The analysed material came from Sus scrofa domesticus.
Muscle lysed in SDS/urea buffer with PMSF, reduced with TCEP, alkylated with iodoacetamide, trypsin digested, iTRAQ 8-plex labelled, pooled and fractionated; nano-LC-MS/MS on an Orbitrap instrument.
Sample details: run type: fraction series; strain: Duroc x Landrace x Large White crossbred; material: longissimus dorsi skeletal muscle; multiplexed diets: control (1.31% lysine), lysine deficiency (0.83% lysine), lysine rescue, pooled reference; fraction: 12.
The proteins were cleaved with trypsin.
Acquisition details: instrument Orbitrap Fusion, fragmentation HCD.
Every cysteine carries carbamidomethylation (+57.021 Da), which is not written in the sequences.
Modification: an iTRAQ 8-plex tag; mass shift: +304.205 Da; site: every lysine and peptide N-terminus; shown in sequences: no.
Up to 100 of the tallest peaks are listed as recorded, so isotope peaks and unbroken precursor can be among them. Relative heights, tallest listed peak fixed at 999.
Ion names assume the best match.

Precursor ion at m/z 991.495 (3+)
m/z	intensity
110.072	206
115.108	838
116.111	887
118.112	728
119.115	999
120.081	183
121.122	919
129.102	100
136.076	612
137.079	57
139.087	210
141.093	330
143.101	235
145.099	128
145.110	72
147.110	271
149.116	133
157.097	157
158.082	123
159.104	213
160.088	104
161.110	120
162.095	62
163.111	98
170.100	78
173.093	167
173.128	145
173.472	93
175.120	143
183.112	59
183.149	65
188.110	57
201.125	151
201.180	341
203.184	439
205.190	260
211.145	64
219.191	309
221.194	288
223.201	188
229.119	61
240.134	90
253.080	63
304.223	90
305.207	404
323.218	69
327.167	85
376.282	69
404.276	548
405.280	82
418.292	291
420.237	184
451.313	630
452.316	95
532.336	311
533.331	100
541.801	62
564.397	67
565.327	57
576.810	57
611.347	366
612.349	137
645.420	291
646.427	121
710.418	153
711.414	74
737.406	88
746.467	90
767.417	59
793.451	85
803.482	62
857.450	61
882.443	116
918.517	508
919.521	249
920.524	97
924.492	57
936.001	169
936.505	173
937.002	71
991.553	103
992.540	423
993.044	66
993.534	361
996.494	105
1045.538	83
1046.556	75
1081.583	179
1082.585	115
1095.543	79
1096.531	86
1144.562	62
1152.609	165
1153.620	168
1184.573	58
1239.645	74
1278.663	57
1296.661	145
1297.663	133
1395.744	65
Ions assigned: 451.31 y1, 611.35 y2, 710.42 y3, 857.45 y4, 404.28 b1, 532.34 b2, 645.42 b3, 746.47 b4, 803.48 b5, 918.52 b6, 1081.58 b7, 1152.61 b8, 1239.65 b9, 1296.66 b10, 1395.74 b11, 793.45 y4-CH4SO, 1278.66 b10-H2O, 376.28 a1, 136.08 imm Y, 115.11 reporter, 116.11 reporter, 118.11 reporter, 119.12 reporter, 121.12 reporter, 137.08 imm Y isotope, 405.28 b1 isotope, 452.32 y1 isotope, 612.35 y2 isotope, 646.43 b3 isotope, 919.52 b6 isotope, 920.52 b6 2nd isotope, 1082.59 b7 isotope, 1153.62 b8 isotope, 1297.66 b10 isotope
Proposed sequence: VQITGDYASGVTVEDFEM[Oxidation]VCK
How sure: confident
Modifications: oxidation on M18
Monoisotopic mass: 2971.4768 Da
Explained intensity: 51%
From protein: AMP deaminase (AMPD1, A0A8D1MIJ2)
Location: 147-167
Taxon: Sus scrofa
Measured neutral mass: 2971.463 Da